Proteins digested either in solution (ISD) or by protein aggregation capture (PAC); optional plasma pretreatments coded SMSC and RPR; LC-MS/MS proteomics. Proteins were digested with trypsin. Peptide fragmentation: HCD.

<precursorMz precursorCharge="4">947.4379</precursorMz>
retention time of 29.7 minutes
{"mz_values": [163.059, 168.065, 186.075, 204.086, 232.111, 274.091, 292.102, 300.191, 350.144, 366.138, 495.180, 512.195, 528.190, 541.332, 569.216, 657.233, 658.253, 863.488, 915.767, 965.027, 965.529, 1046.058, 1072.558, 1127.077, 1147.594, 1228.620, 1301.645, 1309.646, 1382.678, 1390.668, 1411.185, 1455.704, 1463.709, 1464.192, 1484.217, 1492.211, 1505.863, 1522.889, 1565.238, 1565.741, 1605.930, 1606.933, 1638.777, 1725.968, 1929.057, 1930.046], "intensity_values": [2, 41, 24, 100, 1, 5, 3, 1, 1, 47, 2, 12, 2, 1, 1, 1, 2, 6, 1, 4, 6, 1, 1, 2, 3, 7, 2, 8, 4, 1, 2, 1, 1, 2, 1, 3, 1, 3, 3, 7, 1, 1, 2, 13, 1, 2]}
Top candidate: none found